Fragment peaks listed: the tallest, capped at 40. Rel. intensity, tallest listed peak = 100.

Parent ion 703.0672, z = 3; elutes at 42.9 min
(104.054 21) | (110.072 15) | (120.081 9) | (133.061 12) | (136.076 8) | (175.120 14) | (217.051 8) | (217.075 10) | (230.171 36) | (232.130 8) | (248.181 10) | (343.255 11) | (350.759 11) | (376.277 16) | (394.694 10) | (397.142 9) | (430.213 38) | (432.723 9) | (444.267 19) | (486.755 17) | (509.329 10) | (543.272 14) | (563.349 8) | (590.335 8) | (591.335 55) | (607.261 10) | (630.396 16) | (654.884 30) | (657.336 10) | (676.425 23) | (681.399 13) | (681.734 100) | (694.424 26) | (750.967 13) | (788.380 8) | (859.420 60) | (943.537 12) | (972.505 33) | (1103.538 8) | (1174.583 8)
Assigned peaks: 175.120 y1 +R, 343.255 b1 +[TMT6plex]-L, 350.759 b2++ +K[TMT6plex], 509.329 b5++ +PGY, 630.396 b7++ +LE, 694.424 b8++ +Q, 750.967 b9++ +L, 543.272 y5-CH4SO, 681.734 precursor-CH4SO+++, 104.054 imm. M, 136.076 imm. Y, 230.171 whole tag
Leading candidate: [TMT6plex]-LK[TMT6plex]PGYLEQLPGM[Oxidation]MR [tentative]; alternatively [TMT6plex]-LK[TMT6plex]PGYLEQLPGMM[Oxidation]R [tentative]
Localization is not certain.
Measured neutral mass: 2106.180 Da

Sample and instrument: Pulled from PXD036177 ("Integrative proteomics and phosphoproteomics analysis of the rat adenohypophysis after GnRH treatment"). This sample is of Rattus norvegicus origin. Recorded for this sample: material: adenohypophysis; multiplexed conditions: negative control and GnRH (gonadorelin) treated. The protease here was trypsin. Which instrument and fragmentation? Q Exactive HF and HCD.